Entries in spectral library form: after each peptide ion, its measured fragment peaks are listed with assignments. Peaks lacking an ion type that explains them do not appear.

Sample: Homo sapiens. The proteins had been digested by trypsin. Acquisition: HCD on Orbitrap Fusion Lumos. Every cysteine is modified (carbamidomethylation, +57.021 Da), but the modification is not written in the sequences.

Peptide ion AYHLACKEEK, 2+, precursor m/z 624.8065
129.102 55 y1-H2O
130.086 12 y1-NH3
136.076 20 imm Y
147.113 21 y1
207.113 25 a2
223.155 16 internal HL-CO
251.150 28 internal HL
258.145 24 y2-H2O
276.155 21 y2
289.133 5 internal CK
301.129 10 internal YH
345.159 5 internal LAC
354.156 24 b3-H2O
372.167 97 b3
387.188 9 y3-H2O
405.198 8 y3
457.256 5 a4
485.251 22 b4
489.213 9 internal ACKE
498.750 13 y8-H2O^2
507.756 100 y8^2
533.293 10 y4
556.288 12 b5
589.287 16 y9^2
615.802 6 prec-H2O^2
693.323 23 y5
716.318 6 b6
746.350 6 y6-H2O
764.360 90 y6
844.414 6 b7
859.433 6 y7-H2O
877.444 93 y7
955.444 11 b8-H2O
973.455 10 b8
1014.503 27 y8
1102.499 11 b9
Confidence: very high, 99%

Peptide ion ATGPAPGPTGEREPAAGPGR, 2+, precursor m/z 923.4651
175.119 14 y1
226.118 12 internal GPA
312.167 8 y3-NH3
327.166 8 b4
329.193 12 y3
380.193 13 b5-H2O
386.215 11 y4
398.203 13 b5
539.245 8 internal PGPTGE
625.341 87 y7
639.314 8 y13-NH3^2
716.353 78 y15-NH3^2
724.866 28 y15^2
754.385 12 y8
800.400 13 y17-NH3^2
808.910 19 y17^2
828.908 22 y18-NH3^2
837.422 28 y18^2
893.455 12 y9-NH3
910.484 15 y9
914.458 100 prec-H2O^2
936.443 9 b11
1079.521 12 y11-NH3
1193.592 19 a13
1221.586 71 b13
1277.619 12 y13-NH3
1334.641 13 y14-NH3
1389.678 17 b15
1431.697 72 y15-NH3
1448.725 8 y15
1460.712 21 b16
1517.726 17 b17
1671.806 16 b19
Confidence: very high, 99%

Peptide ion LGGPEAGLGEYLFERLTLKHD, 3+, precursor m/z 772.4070
171.113 13 b2
199.108 13 internal PE-CO
227.103 27 internal PE
228.134 13 b3
271.104 100 y2
284.124 23 internal GPE
298.140 18 internal PEA
341.146 11 internal GGPE
355.162 12 internal GPEA
399.199 16 y3
436.220 8 b5-H2O
497.273 13 y8-H2O^2
507.257 8 b6-H2O
525.268 12 b6
696.698 26 y18^3
717.892 9 y11^2
810.924 50 y13^2
867.466 21 y14^2
887.470 10 y15-NH3^2
895.977 96 y15^2
931.495 72 y16^2
987.012 12 y17-H2O^2
996.016 26 y17^2
1044.543 10 y18^2
1073.054 9 y19^2
1101.564 28 y20^2
1158.627 14 y9
1271.713 9 y10
1434.773 8 y11
1435.778 8 y11 isotope
1620.839 8 y13
Confidence: very high, 99%

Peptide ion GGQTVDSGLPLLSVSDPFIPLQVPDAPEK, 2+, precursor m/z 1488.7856
324.228 3 internal LPL
326.145 5 b4-H2O
339.203 4 internal PLQ
373.208 16 y3
425.214 7 b5-H2O
438.271 8 internal PLQV
444.245 15 y4
650.350 4 internal PLQVPD
656.324 69 y6
684.294 5 b8-H2O
702.305 4 b8
755.392 15 y7
787.393 6 a9
797.378 19 b9-H2O
815.388 21 b9
866.428 3 y8-NH3
883.452 7 y8
997.535 3 a11
1025.521 6 b11
1093.586 100 y10
1120.596 3 b12-H2O
1121.596 3 b12-H2O isotope
1138.608 10 b12
1206.669 6 y11
1225.638 4 b13
1306.696 5 b14-H2O
1324.710 3 b14
1450.789 46 y13
1526.759 4 b16
1527.762 5 b16 isotope
1565.818 9 y14
1652.848 18 y15
1751.920 6 y16
1752.918 8 y16 isotope
1838.947 21 y17
1865.952 3 b19-H2O
1883.973 6 b19
1952.039 5 y18
Confidence: very high, 99%

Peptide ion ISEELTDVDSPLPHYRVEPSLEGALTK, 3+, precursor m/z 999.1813
173.128 6 a2
183.113 8 b2-H2O
201.123 12 b2
215.139 5 internal LT
217.082 11 internal SE
243.134 6 internal EL
248.160 13 y2
259.092 12 internal EE
312.155 21 b3-H2O
330.166 12 b3
346.125 33 internal SEE
361.245 9 y3
372.177 6 internal EEL
431.214 11 a4
441.198 14 b4-H2O
459.209 50 b4
489.304 15 y5
544.298 12 a5
554.282 5 b5-H2O
572.293 10 b5
618.346 6 y6
655.331 6 b6-H2O
673.341 5 b6
731.899 6 y13^2
788.368 12 b7
848.955 54 y15^2
915.515 26 y9
954.023 40 y17^2
989.034 6 y18-NH3^2
993.177 5 prec-H2O^3
997.539 88 y18^2
1032.507 8 b18-NH3^2
1046.546 9 y19-NH3^2
1055.053 73 y19^2
1104.586 41 y20^2
1153.593 9 y21-NH3^2
1162.100 60 y21^2
1203.619 9 y22-H2O^2
1212.624 100 y22^2
1269.167 38 y23^2
1318.147 6 b24^2
1324.682 5 y24-H2O^2
1333.686 15 y24^2
1389.704 5 y25-NH3^2
1398.210 8 y25^2
1441.724 13 y26^2
1696.901 10 y15
Confidence: very high, 99%